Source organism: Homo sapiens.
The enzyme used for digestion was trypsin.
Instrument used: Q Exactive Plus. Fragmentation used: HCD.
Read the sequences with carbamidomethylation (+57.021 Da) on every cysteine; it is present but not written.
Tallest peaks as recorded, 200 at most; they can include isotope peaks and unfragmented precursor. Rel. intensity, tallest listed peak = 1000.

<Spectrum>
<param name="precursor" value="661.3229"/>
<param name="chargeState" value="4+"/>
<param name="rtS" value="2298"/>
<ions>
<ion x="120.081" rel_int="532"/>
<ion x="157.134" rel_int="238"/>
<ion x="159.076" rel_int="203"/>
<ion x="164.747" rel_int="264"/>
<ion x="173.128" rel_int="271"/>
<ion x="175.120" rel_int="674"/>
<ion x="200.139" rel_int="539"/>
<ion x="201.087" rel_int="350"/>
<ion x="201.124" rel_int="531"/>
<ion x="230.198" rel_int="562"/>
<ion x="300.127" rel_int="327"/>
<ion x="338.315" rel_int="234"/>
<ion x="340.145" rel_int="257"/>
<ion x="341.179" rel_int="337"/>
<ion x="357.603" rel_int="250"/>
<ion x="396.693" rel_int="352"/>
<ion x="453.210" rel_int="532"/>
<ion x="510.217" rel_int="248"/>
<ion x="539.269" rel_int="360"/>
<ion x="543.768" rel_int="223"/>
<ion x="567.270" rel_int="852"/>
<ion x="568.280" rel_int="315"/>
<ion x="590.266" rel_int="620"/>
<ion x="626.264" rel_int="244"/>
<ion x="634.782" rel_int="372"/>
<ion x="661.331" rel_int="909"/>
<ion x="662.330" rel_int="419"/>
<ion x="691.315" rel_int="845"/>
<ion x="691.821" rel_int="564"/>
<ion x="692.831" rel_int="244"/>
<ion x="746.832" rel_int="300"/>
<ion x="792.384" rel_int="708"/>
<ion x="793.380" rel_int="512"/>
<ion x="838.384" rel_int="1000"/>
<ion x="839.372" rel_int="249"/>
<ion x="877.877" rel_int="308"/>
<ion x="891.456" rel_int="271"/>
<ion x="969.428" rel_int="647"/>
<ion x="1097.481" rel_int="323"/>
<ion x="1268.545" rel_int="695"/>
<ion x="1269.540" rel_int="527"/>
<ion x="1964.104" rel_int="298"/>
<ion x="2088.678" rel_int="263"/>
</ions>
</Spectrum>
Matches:
1. NLMHAPQVADAILGNQMFTHYDR, 0.99
Modifications: none
Formula: C115H176N34O34S2
Theoretical neutral mass: 2641.2530 Da
Precursor mass error: +3.6 ppm
Explained intensity: 58%
Backbone bonds with an ion: 12 of 22
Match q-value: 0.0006
Protein: Clathrin heavy chain 1 (CLTC, Q00610)
Location: 588-610
Protein's organism: Homo sapiens
Peptide ends: one end was not made by the enzyme
Assigned peaks: 120.081 imm. F; 175.120 y1; 200.139 a2; 340.145 int. MHA; 396.693 b7²⁺; 453.210 y3; 539.269 b10²⁺; 567.270 b5; 590.266 y4; 626.264 y10-NH3²⁺; 634.782 y10²⁺; 691.315 y5; 792.384 b7; 793.380 b7 isotope; 838.384 y6; 891.456 b8; 969.428 y7; 1097.481 y8; 1268.545 y10; 1269.540 y10 isotope